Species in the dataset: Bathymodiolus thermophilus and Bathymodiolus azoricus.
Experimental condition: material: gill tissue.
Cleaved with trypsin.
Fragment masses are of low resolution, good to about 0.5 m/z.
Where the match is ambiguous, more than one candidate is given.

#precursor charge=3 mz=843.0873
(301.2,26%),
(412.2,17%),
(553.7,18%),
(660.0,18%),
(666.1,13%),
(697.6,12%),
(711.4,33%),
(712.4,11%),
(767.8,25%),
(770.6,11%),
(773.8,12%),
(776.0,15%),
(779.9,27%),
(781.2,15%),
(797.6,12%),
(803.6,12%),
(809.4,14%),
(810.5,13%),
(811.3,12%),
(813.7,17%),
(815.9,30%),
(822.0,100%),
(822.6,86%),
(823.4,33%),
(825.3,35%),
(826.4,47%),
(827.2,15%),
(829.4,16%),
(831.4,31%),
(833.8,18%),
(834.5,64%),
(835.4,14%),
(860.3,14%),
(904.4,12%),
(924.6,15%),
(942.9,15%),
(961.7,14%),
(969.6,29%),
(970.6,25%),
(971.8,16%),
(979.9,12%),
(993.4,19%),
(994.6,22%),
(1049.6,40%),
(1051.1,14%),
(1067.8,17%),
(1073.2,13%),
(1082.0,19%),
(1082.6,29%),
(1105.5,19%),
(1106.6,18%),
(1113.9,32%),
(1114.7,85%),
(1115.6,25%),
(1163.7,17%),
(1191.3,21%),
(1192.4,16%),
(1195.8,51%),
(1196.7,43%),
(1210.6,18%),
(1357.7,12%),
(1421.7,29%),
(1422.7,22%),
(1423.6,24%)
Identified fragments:
1195.8 y21^2
1049.6 y19^2
711.4 y13^2
1113.9 y20^2
1421.7 y13
969.6 b8
779.9 y14^2
301.2 b2
767.8 b13^2
1422.7 y13 iso1
994.6 y9
1191.3 b21^2
993.4 y18^2
660.0 b11^2
553.7 y15^3 or b9^2
412.2 b3-18
829.4 y15^2
942.9 y17^2
924.6 b16^2
Proposed peptide: HYEITLIVHPDQSSQVGTM(+15.99)LDK
How sure: almost certain
Formula: C110H175N29O37S
Calculated mass: 2526.2424 Da
Bond coverage: 12 of 21
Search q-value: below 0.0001
Order not fixed by the main ion series: P10-D11, Q12-S13, S14-V16, G17-D21